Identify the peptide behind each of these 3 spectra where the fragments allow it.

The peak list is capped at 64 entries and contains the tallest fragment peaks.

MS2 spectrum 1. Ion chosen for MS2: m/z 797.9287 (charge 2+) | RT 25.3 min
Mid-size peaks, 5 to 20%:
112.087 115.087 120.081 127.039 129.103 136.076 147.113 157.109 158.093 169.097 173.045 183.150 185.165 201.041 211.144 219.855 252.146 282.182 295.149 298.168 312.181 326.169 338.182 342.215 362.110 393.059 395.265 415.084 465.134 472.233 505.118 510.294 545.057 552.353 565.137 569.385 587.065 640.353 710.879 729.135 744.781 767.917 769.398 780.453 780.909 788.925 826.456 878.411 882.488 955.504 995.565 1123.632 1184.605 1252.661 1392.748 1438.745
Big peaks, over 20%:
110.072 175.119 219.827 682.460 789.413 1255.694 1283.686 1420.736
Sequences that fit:
  RWEQLLEASAVHR | 99%
Modifications: none
Calculated monoisotopic mass: 1593.8376 Da
Assigned peaks:
| m/z | ion |
|---|---|
| 789.413 | precursor-NH3 2+ |
| 175.119 | y1 |
| 110.072 | immonium H |
| 1420.736 | b12 |
| 1283.686 | b11 |
| 157.109 | y1-H2O |
| 640.353 | y6 |
| 295.149 | y2-NH3 |
| 1123.632 | y10 |
| 472.233 | b3 |
| 955.504 | b7 |
| 1184.605 | b10 |
| 1438.745 | y12 |
| 158.093 | y1-NH3 |
| 1392.748 | a12 |
| 995.565 | y9 |
| 788.925 | precursor-H2O 2+ |
| 882.488 | y8 |
| 112.087 | immonium R-NH3 |
| 769.398 | y7 |
| 1252.661 | y11 |
| 826.456 | b6 |
| 312.181 | y2 |
| 710.879 | b12 2+ |

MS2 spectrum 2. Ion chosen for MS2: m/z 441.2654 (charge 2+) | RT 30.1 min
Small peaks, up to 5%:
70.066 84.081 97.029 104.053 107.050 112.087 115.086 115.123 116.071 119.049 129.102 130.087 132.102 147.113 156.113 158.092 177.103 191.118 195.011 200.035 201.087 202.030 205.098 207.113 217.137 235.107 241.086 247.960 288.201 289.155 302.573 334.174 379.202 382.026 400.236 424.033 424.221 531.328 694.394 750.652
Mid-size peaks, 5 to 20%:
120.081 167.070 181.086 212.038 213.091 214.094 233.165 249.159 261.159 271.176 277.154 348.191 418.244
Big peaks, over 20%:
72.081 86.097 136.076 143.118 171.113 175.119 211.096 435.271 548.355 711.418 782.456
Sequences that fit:
  LGYLLFR | 35%
  LGYLFLR | 5%
The order of two neighbouring residues is in doubt.
Assigned peaks, taking the likeliest candidate:
| m/z | ion |
|---|---|
| 136.076 | immonium Y |
| 143.118 | a2 |
| 711.418 | y5 |
| 435.271 | y3 |
| 548.355 | y4 |
| 175.119 | y1 |
| 171.113 | b2 |
| 86.097 | immonium L/I |
| 249.159 | internal-YL-CO |
| 120.081 | immonium F |
| 261.159 | internal-LF |
| 418.244 | y3-NH3 |
| 277.154 | internal-YL |
| 233.165 | internal-LF-CO |
| 158.092 | y1-NH3 |
| 334.174 | b3 |
| 531.328 | y4-NH3 |
| 112.087 | immonium R-NH3 |
| 694.394 | y5-NH3 |

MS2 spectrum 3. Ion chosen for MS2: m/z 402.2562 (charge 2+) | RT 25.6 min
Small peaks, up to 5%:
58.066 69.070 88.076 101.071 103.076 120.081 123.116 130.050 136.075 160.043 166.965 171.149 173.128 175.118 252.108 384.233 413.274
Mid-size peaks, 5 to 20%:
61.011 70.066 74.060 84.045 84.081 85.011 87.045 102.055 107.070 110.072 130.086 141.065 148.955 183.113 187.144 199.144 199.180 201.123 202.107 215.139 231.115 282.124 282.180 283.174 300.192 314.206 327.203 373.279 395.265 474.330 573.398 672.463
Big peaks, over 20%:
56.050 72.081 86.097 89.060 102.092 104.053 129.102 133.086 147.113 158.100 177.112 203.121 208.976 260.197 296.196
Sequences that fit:
  MVLLSLK | 45%
Assigned peaks:
| m/z | ion |
|---|---|
| 86.097 | immonium L/I |
| 203.121 | a2 |
| 104.053 | immonium M |
| 296.196 | internal-LLS-H2O |
| 72.081 | immonium V |
| 147.113 | y1 |
| 260.197 | y2 |
| 129.102 | y1-H2O |
| 573.398 | y5 |
| 231.115 | b2 |
| 84.081 | immonium K-NH3 |
| 130.086 | y1-NH3 |
| 314.206 | internal-LLS |
| 672.463 | y6 |
| 413.274 | internal-VLLS |

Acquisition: The protease here was trypsin. Setup: Q Exactive HF, HCD.